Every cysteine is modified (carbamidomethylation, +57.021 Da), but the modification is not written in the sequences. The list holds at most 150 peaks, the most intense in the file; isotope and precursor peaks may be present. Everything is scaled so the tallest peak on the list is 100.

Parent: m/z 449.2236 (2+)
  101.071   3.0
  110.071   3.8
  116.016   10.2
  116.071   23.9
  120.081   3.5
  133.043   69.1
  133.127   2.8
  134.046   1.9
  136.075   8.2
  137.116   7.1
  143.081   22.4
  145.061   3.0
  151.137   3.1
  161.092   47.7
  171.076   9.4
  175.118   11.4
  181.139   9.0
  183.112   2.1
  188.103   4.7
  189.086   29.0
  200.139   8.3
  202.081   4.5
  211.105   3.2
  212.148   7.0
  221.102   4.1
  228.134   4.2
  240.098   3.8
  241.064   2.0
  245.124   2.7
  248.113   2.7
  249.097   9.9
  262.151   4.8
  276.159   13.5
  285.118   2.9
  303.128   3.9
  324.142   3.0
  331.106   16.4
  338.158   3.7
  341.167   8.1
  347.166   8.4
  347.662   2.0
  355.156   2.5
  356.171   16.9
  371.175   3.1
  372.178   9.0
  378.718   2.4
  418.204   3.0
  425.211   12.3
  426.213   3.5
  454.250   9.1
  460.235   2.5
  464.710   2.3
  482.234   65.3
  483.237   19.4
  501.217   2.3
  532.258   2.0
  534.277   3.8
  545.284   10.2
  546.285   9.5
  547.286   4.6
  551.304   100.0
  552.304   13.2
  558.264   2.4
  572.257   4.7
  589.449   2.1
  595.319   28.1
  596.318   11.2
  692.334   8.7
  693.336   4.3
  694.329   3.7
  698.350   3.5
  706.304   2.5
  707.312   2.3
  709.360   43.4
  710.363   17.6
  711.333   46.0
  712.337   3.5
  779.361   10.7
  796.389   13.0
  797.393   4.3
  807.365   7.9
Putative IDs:
  TSNLGYSR (high)
Molecular formula: C37H60N12O14; Calculated mass: 896.4352 Da; Error: -2.8 ppm; Matched intensity: 40%; Bonds covered: 7 of 7; Source protein: Zinc finger protein Pegasus (IKZF5, Q9H5V7); Position in protein: 186-193; Measured neutral mass: 896.433 Da; Order not shown by the fragments: none
Peak annotations: 175.118 -> y1, 262.151 -> y2, 425.211 -> y3, 482.234 -> y4, 595.319 -> y5, 709.360 -> y6, 796.389 -> y7, 189.086 -> b2, 303.128 -> b3, 245.124 -> y2-17, 692.334 -> y6-17, 779.361 -> y7-17, 171.076 -> b2-18, 285.118 -> b3-18, 706.304 -> b7-17, 161.092 -> a2, 136.075 -> imm Y, 426.213 -> y3+i, 483.237 -> y4+i, 596.318 -> y5+i, 693.336 -> y6-17+i, 710.363 -> y6+i, 797.393 -> y7+i

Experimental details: Organism(s): Homo sapiens. Sample conditions: extract: whole proteome; method: triplex SILAC (light/medium/heavy), basic reversed-phase fractionation, Q Exactive; silac mix: light lenalidomide 1 uM, medium lenalidomide 10 uM, heavy DMSO; fraction: 11. Protein cleavage by trypsin. Fragmentation mode: HCD.